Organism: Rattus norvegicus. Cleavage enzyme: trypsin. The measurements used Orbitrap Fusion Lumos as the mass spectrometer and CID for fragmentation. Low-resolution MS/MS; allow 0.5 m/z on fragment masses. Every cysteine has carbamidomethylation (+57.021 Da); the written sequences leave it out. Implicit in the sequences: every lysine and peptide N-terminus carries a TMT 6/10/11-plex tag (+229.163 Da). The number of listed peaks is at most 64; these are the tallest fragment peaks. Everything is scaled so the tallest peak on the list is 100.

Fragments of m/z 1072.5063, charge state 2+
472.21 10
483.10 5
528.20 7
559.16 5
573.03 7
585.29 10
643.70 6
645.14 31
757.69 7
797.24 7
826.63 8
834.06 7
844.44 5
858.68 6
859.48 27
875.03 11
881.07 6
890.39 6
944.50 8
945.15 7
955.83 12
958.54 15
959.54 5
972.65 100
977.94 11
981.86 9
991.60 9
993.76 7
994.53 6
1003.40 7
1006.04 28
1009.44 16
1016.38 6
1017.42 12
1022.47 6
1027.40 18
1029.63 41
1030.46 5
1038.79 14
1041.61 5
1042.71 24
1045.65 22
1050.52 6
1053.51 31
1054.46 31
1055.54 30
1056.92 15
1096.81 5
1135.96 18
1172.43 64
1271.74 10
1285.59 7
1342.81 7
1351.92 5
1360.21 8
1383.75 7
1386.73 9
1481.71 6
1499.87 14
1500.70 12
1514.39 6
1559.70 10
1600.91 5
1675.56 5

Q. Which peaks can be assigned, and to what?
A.
645.14,y5
1172.43,y10
1559.70,y13 +CNL
472.21,b2 +LE
585.29,b3 +I
972.65,b6 +CNL
1386.73,b10
1499.87,b11 +L
1600.91,b12 +T
1481.71,b11-H2O
944.50,a6
1045.65,a7
859.48,b5 or y7
1500.70,b11 isotope

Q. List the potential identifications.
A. LEICNLTPDTLTCDSY - 98%

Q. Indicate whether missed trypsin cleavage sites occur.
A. There are none.

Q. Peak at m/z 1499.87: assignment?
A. Assignment for m/z 1499.87: b11, i.e. the first 11 residues (LEICNLTPDTL), charge 1+.

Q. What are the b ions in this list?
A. b2, b3, b6, b10, b11 and b12.